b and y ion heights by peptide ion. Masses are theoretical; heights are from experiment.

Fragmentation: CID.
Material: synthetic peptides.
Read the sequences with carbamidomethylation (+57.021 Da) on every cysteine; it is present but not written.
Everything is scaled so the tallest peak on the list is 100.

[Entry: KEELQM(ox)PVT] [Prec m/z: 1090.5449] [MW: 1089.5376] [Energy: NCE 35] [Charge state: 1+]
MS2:
- 316.187 [1] = y(3)
- 387.187 [2] = b(3)
- 463.222 [4] = y(4)
- 500.271 [10] = b(4)
- 591.281 [3] = y(5)
- 628.330 [17] = b(5)
- 704.365 [3] = y(6)
- 775.365 [63] = b(6)
- 833.407 [3] = y(7)
- 872.418 [5] = b(7)
- 962.450 [5] = y(8)
- 971.487 [100] = b(8)

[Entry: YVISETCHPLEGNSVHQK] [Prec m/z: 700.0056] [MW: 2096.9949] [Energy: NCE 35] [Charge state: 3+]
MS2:
- 206.619 [1] = y(3) 2+
- 256.153 [1] = y(4) 2+
- 263.139 [16] = b(2)
- 275.171 [1] = y(2)
- 376.223 [4] = b(3)
- 385.201 [1] = y(7) 2+
- 412.230 [1] = y(3)
- 449.723 [1] = y(8) 2+
- 463.255 [1] = b(4)
- 495.721 [1] = b(8) 2+
- 506.265 [1] = y(9) 2+
- 511.299 [1] = y(4)
- 544.247 [1] = b(9) 2+
- 554.791 [3] = y(10) 2+
- 592.298 [2] = b(5)
- 598.331 [1] = y(5)
- 600.790 [1] = b(10) 2+
- 623.320 [3] = y(11) 2+
- 665.311 [2] = b(11) 2+
- 693.345 [1] = b(6)
- 703.336 [1] = y(12) 2+
- 712.374 [1] = y(6)
- 750.843 [1] = b(13) 2+
- 753.860 [23] = y(13) 2+
- 769.395 [2] = y(7)
- 794.359 [1] = b(14) 2+
- 818.381 [10] = y(14) 2+
- 843.893 [1] = b(15) 2+
- 853.376 [7] = b(7)
- 861.897 [100] = y(15) 2+
- 898.438 [2] = y(8)
- 912.423 [4] = b(16) 2+
- 976.452 [1] = b(17) 2+
- 990.435 [1] = b(8)
- 1011.522 [1] = y(9)
- 1087.488 [1] = b(9)
- 1108.575 [3] = y(10)
- 1200.572 [1] = b(10)
- 1245.633 [1] = y(11)
- 1329.614 [1] = b(11)
- 1405.664 [1] = y(12)
- 1506.712 [1] = y(13)
- 1686.779 [1] = b(15)

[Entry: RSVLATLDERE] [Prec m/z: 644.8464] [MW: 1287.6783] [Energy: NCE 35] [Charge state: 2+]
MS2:
- 244.140 [1] = b(2)
- 264.169 [1] = b(5) 2+
- 304.162 [13] = y(2)
- 331.161 [1] = y(5) 2+
- 343.209 [1] = b(3)
- 371.235 [1] = b(7) 2+
- 417.204 [1] = y(7) 2+
- 433.204 [67] = y(3)
- 456.293 [1] = b(4)
- 493.269 [1] = b(9) 2+
- 523.280 [1] = y(9) 2+
- 527.330 [3] = b(5)
- 548.231 [3] = y(4)
- 571.320 [23] = b(10) 2+
- 628.378 [6] = b(6)
- 661.315 [1] = y(5)
- 741.462 [3] = b(7)
- 762.363 [1] = y(6)
- 833.400 [1] = y(7)
- 856.489 [100] = b(8)
- 946.484 [1] = y(8)
- 985.531 [6] = b(9)
- 1045.552 [2] = y(9)
- 1132.584 [2] = y(10)
- 1141.632 [2] = b(10)

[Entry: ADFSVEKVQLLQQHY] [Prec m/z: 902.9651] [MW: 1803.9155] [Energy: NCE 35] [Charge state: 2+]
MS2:
- 319.140 [10] = y(2)
- 334.140 [1] = b(3)
- 389.193 [1] = b(7) 2+
- 421.172 [2] = b(4)
- 447.199 [3] = y(3)
- 465.246 [1] = y(7) 2+
- 520.240 [4] = b(5)
- 559.298 [2] = b(10) 2+
- 575.257 [11] = y(4)
- 578.827 [2] = y(9) 2+
- 615.840 [1] = b(11) 2+
- 643.349 [3] = y(10) 2+
- 649.283 [6] = b(6)
- 679.869 [1] = b(12) 2+
- 688.341 [25] = y(5)
- 692.883 [8] = y(11) 2+
- 736.399 [7] = y(12) 2+
- 743.899 [3] = b(13) 2+
- 777.378 [6] = b(7)
- 801.425 [35] = y(6)
- 809.933 [100] = y(13) 2+
- 812.428 [42] = b(14) 2+
- 867.446 [3] = y(14) 2+
- 876.446 [27] = b(8)
- 929.484 [15] = y(7)
- 1004.505 [17] = b(9)
- 1028.552 [37] = y(8)
- 1117.589 [19] = b(10)
- 1156.647 [23] = y(9)
- 1230.673 [29] = b(11)
- 1285.690 [23] = y(10)
- 1358.731 [14] = b(12)
- 1384.758 [5] = y(11)
- 1471.790 [2] = y(12)
- 1486.790 [15] = b(13)

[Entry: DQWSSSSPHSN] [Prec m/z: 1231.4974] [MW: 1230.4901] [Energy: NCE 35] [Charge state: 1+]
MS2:
- 357.152 [2] = y(3)
- 430.172 [1] = b(3)
- 454.204 [39] = y(4)
- 517.204 [1] = b(4)
- 541.237 [7] = y(5)
- 604.236 [1] = b(5)
- 628.269 [7] = y(6)
- 691.268 [1] = b(6)
- 715.301 [13] = y(7)
- 778.300 [1] = b(7)
- 802.333 [17] = y(8)
- 875.353 [1] = b(8)
- 988.412 [26] = y(9)
- 1012.412 [41] = b(9)
- 1099.444 [100] = b(10)
- 1116.470 [21] = y(10)

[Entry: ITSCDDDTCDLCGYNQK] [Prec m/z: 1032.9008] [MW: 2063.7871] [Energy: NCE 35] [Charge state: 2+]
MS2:
- 389.214 [27] = y(3)
- 462.202 [5] = b(4)
- 499.224 [1] = y(8) 2+
- 552.278 [9] = y(4)
- 577.229 [12] = b(5)
- 579.239 [4] = y(9) 2+
- 609.299 [84] = y(5)
- 687.277 [1] = y(11) 2+
- 692.256 [12] = b(6)
- 769.330 [100] = y(6)
- 802.304 [3] = y(13) 2+
- 807.283 [24] = b(7)
- 882.319 [58] = y(14) 2+
- 882.414 [58] = y(7)
- 908.330 [12] = b(8)
- 925.835 [96] = y(15) 2+
- 976.359 [13] = y(16) 2+
- 997.441 [65] = y(8)
- 1068.361 [13] = b(9)
- 1157.471 [56] = y(9)
- 1183.388 [29] = b(10)
- 1258.519 [53] = y(10)
- 1296.472 [34] = b(11)
- 1373.546 [25] = y(11)
- 1456.503 [21] = b(12)
- 1488.573 [30] = y(12)
- 1513.524 [4] = b(13)
- 1603.600 [19] = y(13)
- 1676.587 [21] = b(14)
- 1763.631 [3] = y(14)
- 1790.630 [5] = b(15)
- 1850.663 [1] = y(15)
- 1918.689 [8] = b(16)

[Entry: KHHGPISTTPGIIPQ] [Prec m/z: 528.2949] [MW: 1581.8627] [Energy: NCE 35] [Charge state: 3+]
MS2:
- 202.114 [1] = b(3) 2+
- 244.129 [20] = y(2)
- 266.161 [1] = b(2)
- 279.151 [1] = b(5) 2+
- 335.693 [1] = b(6) 2+
- 357.213 [1] = y(3)
- 379.209 [1] = b(7) 2+
- 403.220 [1] = b(3)
- 429.733 [1] = b(8) 2+
- 460.242 [1] = b(4)
- 470.297 [1] = y(4)
- 480.257 [1] = b(9) 2+
- 527.319 [1] = y(5)
- 557.294 [1] = b(11) 2+
- 557.294 [1] = b(5)
- 613.836 [5] = b(12) 2+
- 624.372 [1] = y(6)
- 659.362 [1] = y(13) 2+
- 670.378 [100] = b(13) 2+
- 670.378 [100] = b(6)
- 718.904 [2] = b(14) 2+
- 725.419 [1] = y(7)
- 757.410 [1] = b(7)
- 826.467 [1] = y(8)
- 858.458 [1] = b(8)
- 913.499 [1] = y(9)
- 959.506 [1] = b(9)
- 1226.664 [1] = b(12)

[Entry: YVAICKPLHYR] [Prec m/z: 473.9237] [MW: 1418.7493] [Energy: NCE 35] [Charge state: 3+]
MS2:
- 169.595 [1] = y(2) 2+
- 175.119 [2] = y(1)
- 238.124 [1] = y(3) 2+
- 263.139 [100] = b(2)
- 334.176 [19] = b(3)
- 338.182 [4] = y(2)
- 343.193 [5] = y(5) 2+
- 368.197 [1] = b(6) 2+
- 407.240 [10] = y(6) 2+
- 416.723 [2] = b(7) 2+
- 447.260 [12] = b(4)
- 475.241 [1] = y(3)
- 487.255 [41] = y(7) 2+
- 541.794 [4] = b(9) 2+
- 543.797 [54] = y(8) 2+
- 588.325 [3] = y(4)
- 607.291 [2] = b(5)
- 623.326 [5] = b(10) 2+
- 628.850 [48] = y(10) 2+
- 685.378 [19] = y(5)
- 735.386 [1] = b(6)
- 813.473 [4] = y(6)
- 832.439 [1] = b(7)
- 945.523 [1] = b(8)
- 973.504 [1] = y(7)
- 1082.582 [1] = b(9)

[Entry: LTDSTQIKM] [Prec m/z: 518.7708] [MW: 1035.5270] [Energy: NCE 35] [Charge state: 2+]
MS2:
- 150.058 [4] = y(1)
- 215.139 [25] = b(2)
- 260.152 [1] = y(4) 2+
- 278.153 [31] = y(2)
- 310.675 [1] = y(5) 2+
- 330.166 [6] = b(3)
- 354.191 [1] = y(6) 2+
- 391.237 [14] = y(3)
- 411.705 [2] = y(7) 2+
- 417.198 [7] = b(4)
- 444.245 [15] = b(8) 2+
- 462.229 [6] = y(8) 2+
- 518.246 [1] = b(5)
- 620.344 [11] = y(5)
- 646.304 [10] = b(6)
- 707.376 [18] = y(6)
- 759.388 [34] = b(7)
- 822.403 [100] = y(7)
- 887.483 [19] = b(8)
- 923.450 [15] = y(8)